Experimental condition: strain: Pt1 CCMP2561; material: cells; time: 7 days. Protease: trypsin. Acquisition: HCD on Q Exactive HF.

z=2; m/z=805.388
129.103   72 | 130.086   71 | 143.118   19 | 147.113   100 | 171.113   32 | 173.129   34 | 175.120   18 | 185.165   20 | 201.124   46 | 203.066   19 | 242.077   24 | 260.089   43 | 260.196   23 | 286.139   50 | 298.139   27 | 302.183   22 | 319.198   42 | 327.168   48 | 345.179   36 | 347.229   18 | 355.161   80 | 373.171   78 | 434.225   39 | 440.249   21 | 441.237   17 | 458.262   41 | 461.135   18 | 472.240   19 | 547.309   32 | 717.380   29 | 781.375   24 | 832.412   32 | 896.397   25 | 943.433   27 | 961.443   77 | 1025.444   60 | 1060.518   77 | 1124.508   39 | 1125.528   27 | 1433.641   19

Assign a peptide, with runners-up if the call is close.
IGDSLVEDSM(+15.99)IDTAK [99%]

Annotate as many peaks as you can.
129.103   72 [y1-H2O] | 130.086   71 [y1-NH3] | 143.118   19 [a2] | 147.113   100 [y1] | 171.113   32 [b2] | 173.129   34 [?] | 175.120   18 [?] | 185.165   20 [?] | 201.124   46 [y2-NH3] | 203.066   19 [int(DS)] | 242.077   24 [int(GDS-H2O)] | 260.089   43 [int(GDS)] | 260.196   23 [?] | 286.139   50 [b3] | 298.139   27 [?] | 302.183   22 [?] | 319.198   42 [y3] | 327.168   48 [?] | 345.179   36 [a4] | 347.229   18 [?] | 355.161   80 [b4-H2O] | 373.171   78 [b4] | 434.225   39 [y4] | 440.249   21 [?] | 441.237   17 [?] | 458.262   41 [?] | 461.135   18 [?] | 472.240   19 [?] | 547.309   32 [y5] | 717.380   29 [y7-CH4SO] | 781.375   24 [y7] | 832.412   32 [?] | 896.397   25 [y8] | 943.433   27 [?] | 961.443   77 [y9-CH4SO] | 1025.444   60 [y9] | 1060.518   77 [y10-CH4SO] | 1124.508   39 [y10] | 1125.528   27 [?] | 1433.641   19 [?]

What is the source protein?
Phosphoglycerate kinase (PTTT1_LOCUS21198, A0A8J9S5R0), residues 265 to 279.